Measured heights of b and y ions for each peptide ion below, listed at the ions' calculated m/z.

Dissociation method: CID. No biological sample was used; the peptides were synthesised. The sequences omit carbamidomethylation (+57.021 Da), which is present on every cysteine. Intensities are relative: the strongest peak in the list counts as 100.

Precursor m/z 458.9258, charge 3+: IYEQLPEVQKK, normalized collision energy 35
147.113 2 y1
251.671 1 y4++
277.155 18 b2
364.719 12 y6++
403.266 2 y3
406.197 3 b3
421.261 6 y7++
485.290 10 y8++
502.335 2 y4
534.256 5 b4
549.811 100 y9++
614.832 5 b10++
631.377 78 y5
647.340 3 b5
728.430 9 y6
841.514 1 y7

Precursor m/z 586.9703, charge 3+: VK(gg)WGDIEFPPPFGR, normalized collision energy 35
238.634 1 y4++
287.161 10 y5++
335.687 100 y6++
342.214 5 b2
379.209 1 y3
407.216 2 b6++
409.221 28 y7++
471.738 11 b7++
473.743 3 y8++
476.262 10 y4
530.285 3 y9++
545.272 44 b8++
573.314 25 y5
616.309 3 y11++
642.325 2 b10++
670.367 55 y6
700.341 2 b5
709.349 5 y12++
813.425 4 b6
817.436 6 y7
942.468 16 b7
946.478 1 y8
1089.536 25 b8

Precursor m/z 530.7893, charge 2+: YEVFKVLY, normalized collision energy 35
182.081 24 y1
293.113 73 b2
295.165 11 y2
383.710 2 b6++
384.736 2 y6++
392.182 18 b3
394.234 1 y3
440.252 12 b7++
449.258 3 y7++
522.329 23 y4
539.250 2 b4
667.345 2 b5
669.397 39 y5
766.413 16 b6
768.465 100 y6
879.497 48 b7
897.508 4 y7

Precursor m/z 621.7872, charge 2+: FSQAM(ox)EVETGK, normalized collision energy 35
204.134 9 y2
235.108 6 b2
267.150 2 y5++
305.182 35 y3
331.671 10 y6++
363.166 13 b3
434.203 77 b4
440.708 7 y8++
504.737 65 y9++
533.293 26 y5
581.239 16 b5
662.336 29 y6
710.281 11 b6
809.350 78 b7
880.408 100 y8
938.392 22 b8
1008.467 24 y9
1039.440 10 b9
1095.499 12 y10
1096.462 13 b10

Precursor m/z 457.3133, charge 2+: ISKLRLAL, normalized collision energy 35
201.123 9 b2
203.139 2 y2
299.705 1 b5++
329.218 3 b3
356.247 4 b6++
357.255 63 y6++
391.766 37 b7++
400.771 100 y7++
442.302 7 b4
472.324 16 y4
585.408 50 y5
598.404 5 b5
711.488 4 b6
713.503 25 y6
782.525 8 b7
800.535 19 y7

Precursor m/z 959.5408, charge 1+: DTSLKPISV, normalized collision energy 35
304.114 13 b3
415.255 24 y4
417.198 43 b4
543.350 38 y5
545.293 13 b5
642.346 11 b6
656.434 11 y6
743.466 11 y7
755.430 68 b7
842.462 100 b8
844.514 83 y8